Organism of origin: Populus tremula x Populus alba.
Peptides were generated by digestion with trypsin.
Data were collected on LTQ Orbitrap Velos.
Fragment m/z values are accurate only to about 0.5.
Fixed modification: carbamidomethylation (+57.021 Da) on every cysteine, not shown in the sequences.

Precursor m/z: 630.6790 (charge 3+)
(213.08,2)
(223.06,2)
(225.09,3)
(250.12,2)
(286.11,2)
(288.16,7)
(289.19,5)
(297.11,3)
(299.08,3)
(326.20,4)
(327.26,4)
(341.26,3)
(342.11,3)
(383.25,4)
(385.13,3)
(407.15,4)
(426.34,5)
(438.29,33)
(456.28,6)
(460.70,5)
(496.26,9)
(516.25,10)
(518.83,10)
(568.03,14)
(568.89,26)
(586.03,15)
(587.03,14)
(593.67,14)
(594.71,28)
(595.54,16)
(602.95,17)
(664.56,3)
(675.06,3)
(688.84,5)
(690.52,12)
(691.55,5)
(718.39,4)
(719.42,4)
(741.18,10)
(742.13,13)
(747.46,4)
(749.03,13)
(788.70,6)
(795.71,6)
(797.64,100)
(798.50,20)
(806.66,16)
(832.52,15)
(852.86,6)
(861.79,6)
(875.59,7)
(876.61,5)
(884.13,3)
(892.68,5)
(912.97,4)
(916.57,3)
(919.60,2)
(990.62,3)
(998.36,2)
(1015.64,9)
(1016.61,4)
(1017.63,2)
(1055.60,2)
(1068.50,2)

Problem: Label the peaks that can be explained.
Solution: 438.29 y4+ | 664.56 y6+ +LI | 875.59 y8+ +PN | 990.62 y9+ +D | 496.26 y9++ | 749.03 y14++ | 797.64 y15++ +P | 861.79 y16++ +Q | 297.11 b3+ +APQ | 690.52 b7+ | 1015.64 b10+ +PLD | 795.71 b15++ | 691.55 b7+ isotope | 876.61 y8+ isotope | 1016.61 b10+ isotope

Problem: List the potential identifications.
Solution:
1) APQPPAQPLDPNLIHGPK - 99%

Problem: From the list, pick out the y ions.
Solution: y4, y6, y8, y9, y14, y15 and y16.